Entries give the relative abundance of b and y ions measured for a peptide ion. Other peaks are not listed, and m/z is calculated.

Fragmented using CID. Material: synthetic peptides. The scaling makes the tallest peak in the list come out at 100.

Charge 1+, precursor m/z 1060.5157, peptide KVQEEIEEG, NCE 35
356.229 2 b3
485.272 4 b4
614.314 12 b5
727.398 45 b6
833.352 6 y7
856.441 56 b7
932.421 2 y8
985.484 100 b8

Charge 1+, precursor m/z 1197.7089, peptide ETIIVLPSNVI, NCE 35
529.298 97 y5
556.334 14 b5
642.382 41 y6
669.418 27 b6
741.451 10 y7
766.471 2 b7
853.503 4 b8
854.535 8 y8
967.619 19 y9
1066.614 100 b10
1068.666 2 y10

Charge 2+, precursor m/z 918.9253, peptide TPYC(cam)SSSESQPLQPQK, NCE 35
362.171 3 b3
372.224 66 y3
500.283 6 y4
522.202 7 b4
609.234 3 b5
613.367 2 y5
614.812 1 y11++
658.328 1 y12++
696.266 2 b6
710.420 100 y6
738.343 3 y13++
783.298 2 b7
819.875 8 y14++
838.478 4 y7
868.401 10 y15++
925.510 7 y8
999.372 3 b9
1054.553 13 y9
1127.431 36 b10
1141.585 19 y10
1224.484 1 b11
1228.617 14 y11
1315.649 24 y12
1337.568 12 b12
1465.626 70 b13
1475.679 17 y13
1638.743 3 y14
1690.738 3 b15

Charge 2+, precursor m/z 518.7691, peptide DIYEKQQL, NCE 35
229.118 37 b2
260.160 6 y2
388.219 5 y3
389.193 2 b6++
392.182 16 b3
404.714 58 y6++
453.222 41 b7++
461.256 3 y7++
645.357 28 y5
649.319 4 b5
777.378 13 b6
808.420 100 y6
905.436 17 b7

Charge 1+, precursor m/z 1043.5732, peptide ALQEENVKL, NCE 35
313.187 1 b3
442.230 6 b4
473.308 9 y4
571.272 9 b5
602.351 9 y5
685.315 21 b6
731.393 9 y6
784.384 100 b7
859.452 6 y7
912.479 3 b8
972.536 1 y8

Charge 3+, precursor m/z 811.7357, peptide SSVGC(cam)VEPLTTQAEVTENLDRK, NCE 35
303.214 2 y2
331.161 1 b4
491.192 3 b5
590.260 4 b6
645.368 1 y5
702.360 4 y12++
719.303 6 b7
752.884 3 y13++
857.952 81 y15++
922.473 97 y16++
972.008 82 y17++
974.527 2 y8
1052.023 36 y18++
1080.534 100 y19++
1130.068 6 y20++
1131.535 2 b11

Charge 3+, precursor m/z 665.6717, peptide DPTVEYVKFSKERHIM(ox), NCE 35
279.137 4 y2
314.135 6 b3
413.203 2 b4
532.271 6 y8++
542.246 4 b5
572.297 6 y4
583.790 2 b10++
596.319 6 y9++
645.853 9 y10++
647.838 7 b11++
701.340 4 y5
727.385 26 y11++
791.906 100 y12++
804.377 2 b7
841.440 63 y13++
858.939 6 b14++
891.964 44 y14++
915.481 7 b15++
916.467 4 y7

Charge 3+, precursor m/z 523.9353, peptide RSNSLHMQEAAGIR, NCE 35
175.119 7 y1
244.140 1 b2
288.203 1 y2
345.224 9 y3
348.183 100 b6++
358.183 1 b3
372.704 1 y7++
413.703 26 b7++
416.262 18 y4
438.224 17 y8++
445.215 8 b4
477.732 47 b8++
487.299 35 y5
506.753 44 y9++
542.254 31 b9++
558.299 56 b5
577.772 25 b10++
606.811 3 y11++
613.291 16 b11++
616.341 54 y6
641.802 23 b12++
663.833 3 y12++
695.358 46 b6
698.344 10 b13++
707.349 7 y13++
744.400 56 y7
826.399 8 b7
875.440 40 y8
1012.499 2 y9

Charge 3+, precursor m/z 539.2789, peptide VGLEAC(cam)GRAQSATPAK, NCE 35
157.097 2 b2
244.147 3 y5++
270.181 7 b3
315.203 4 y3
351.693 2 y7++
387.211 3 y8++
399.224 11 b4
416.250 3 y4
422.211 5 b8++
457.729 6 b9++
465.262 11 y9++
470.261 7 b5
487.287 53 y5
493.773 21 y10++
521.759 38 b10++
565.275 3 b11++
574.320 56 y6
600.793 7 b12++
609.306 96 y12++
630.292 6 b6
651.317 15 b13++
673.828 100 y13++
687.313 4 b7
699.843 4 b14++
702.378 5 y7
730.370 40 y14++
735.362 6 b15++
758.880 87 y15++
773.415 4 y8
843.414 2 b8

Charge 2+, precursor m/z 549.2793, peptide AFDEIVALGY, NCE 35
182.081 28 y1
239.103 22 y2
334.140 1 b3
352.187 5 y3
423.224 82 y4
463.182 4 b4
522.292 51 y5
576.266 50 b5
635.376 5 y6
675.335 100 b6
746.372 9 b7
859.456 35 b8
916.477 54 b9

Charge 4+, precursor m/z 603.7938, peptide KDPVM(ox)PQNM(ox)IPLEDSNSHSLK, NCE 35
244.129 6 b2
258.136 1 y7+++
286.164 2 y5++
294.147 28 b5++
339.493 1 y9+++
341.182 3 b3
342.673 3 b6++
343.185 3 y6++
347.229 3 y3
377.188 2 y10+++
386.701 4 y7++
406.702 7 b7++
409.539 13 y11+++
440.250 32 b4
444.215 8 y8++
447.233 3 y12+++
463.724 9 b8++
484.288 6 y4
496.245 6 y13+++
508.736 13 y9++
534.259 11 y14+++
537.241 43 b9++
565.278 6 y10++
571.320 21 y5
587.286 68 b5
593.783 32 b10++
609.297 19 y16+++
613.804 96 y11++
642.310 71 b11++
658.308 23 y17+++
670.346 33 y12++
684.339 5 b6
685.363 11 y6
689.315 3 b18+++
691.331 11 y18+++
698.852 4 b12++
718.326 7 b19+++
723.682 27 y19+++
743.864 30 y13++
756.021 8 b20+++
762.024 9 y20+++
763.373 3 b13++
772.395 8 y7
800.885 100 y14++
812.397 10 b7
820.887 4 b14++
864.403 2 b15++
887.422 9 y8
913.441 97 y16++
921.424 3 b16++
926.440 2 b8
1016.464 7 y9
1033.469 2 b18++
1073.475 1 b9
1129.548 1 y10
1186.559 1 b10
1226.601 4 y11

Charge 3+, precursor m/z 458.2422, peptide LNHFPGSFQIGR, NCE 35
173.116 2 y3++
175.119 3 y1
228.134 12 b2
232.140 37 y2
237.145 7 y4++
305.161 4 b5++
310.679 28 y5++
333.672 6 b6++
345.224 100 y3
354.195 8 y6++
365.193 6 b3
377.188 19 b7++
431.233 17 y8++
450.722 40 b8++
473.283 84 y4
504.767 6 y9++
512.262 12 b4
514.751 67 b9++
571.293 27 b10++
573.296 3 y10++
599.804 2 b11++
620.352 20 y5
630.318 7 y11++
666.336 9 b6
707.383 5 y6
753.368 18 b7
764.405 4 y7
900.436 6 b8
1028.495 3 b9